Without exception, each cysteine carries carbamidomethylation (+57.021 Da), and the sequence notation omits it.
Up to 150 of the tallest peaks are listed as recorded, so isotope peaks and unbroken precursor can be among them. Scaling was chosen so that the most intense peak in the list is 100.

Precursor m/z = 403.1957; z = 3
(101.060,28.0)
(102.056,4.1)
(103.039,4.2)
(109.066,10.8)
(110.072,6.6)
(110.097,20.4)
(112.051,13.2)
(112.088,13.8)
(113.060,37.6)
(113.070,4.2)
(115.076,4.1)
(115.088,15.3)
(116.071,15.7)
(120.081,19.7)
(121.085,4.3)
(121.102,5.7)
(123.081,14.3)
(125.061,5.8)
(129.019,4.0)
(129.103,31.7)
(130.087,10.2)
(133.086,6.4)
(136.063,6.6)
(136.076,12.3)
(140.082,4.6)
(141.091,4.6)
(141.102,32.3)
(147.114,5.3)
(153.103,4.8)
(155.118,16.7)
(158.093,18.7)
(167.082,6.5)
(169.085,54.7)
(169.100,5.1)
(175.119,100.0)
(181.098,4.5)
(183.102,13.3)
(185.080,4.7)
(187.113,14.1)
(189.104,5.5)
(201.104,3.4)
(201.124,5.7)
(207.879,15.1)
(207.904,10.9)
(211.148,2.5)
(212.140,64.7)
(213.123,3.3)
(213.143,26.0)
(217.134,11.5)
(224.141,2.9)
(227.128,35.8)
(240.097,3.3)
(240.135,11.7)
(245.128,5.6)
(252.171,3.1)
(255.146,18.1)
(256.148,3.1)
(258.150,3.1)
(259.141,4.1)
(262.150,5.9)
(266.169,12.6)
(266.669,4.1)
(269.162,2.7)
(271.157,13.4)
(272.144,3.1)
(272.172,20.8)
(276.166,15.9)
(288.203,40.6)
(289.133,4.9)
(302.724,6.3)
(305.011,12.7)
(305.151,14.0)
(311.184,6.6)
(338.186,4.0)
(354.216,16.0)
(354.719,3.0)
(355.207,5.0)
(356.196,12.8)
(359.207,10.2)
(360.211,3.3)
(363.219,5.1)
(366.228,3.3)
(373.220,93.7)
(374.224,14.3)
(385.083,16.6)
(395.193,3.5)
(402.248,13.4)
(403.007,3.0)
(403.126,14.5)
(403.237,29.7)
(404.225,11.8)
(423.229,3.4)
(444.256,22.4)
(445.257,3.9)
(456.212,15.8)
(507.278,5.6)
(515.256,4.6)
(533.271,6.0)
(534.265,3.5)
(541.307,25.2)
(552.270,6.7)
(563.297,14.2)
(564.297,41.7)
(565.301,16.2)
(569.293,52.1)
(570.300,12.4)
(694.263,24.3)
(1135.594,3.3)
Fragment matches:
ion	m/z
y1	175.12
y2	276.17
y3	373.22
y3^2+	187.11
y4	444.26
y5	541.31
y5^2+	271.16
y1-17	158.09
y2-17	259.14
y3-18	355.21
y3-17	356.20
y5-18^2+	262.15
b2-18	240.14
b4-98	456.21
b5-98	569.29
imm(E)	102.06
imm(R-17)	112.09
y3 isotope	374.22
y4 isotope	445.26
b5-98 isotope	570.30
Candidate: KEES(ph)LPAPTR
ID confidence: 0.99
Mods: phosphorylation on S4
Molecular formula: C48H83N14O20P
Source protein: Endonuclease III homolog (NTH1, Q1K6M7)
Location: 125-134
Organism: Neurospora crassa
Neutral mass: 1206.565 Da
Residues the ladder does not order: K1-L5

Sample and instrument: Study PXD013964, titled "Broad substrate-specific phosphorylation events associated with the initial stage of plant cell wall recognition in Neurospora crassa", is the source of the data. Material from Neurospora crassa was analysed. Recorded for this sample: strain: FGSC 2489; genotype: wild type; medium: Vogel's salts, pre-grown on 2% sucrose; treatment: D-glucose; dose: 2 mM; time: 2 minute; extract: IMAC phosphopeptide enrichment. Digestion was done with trypsin. Instrument = Q Exactive.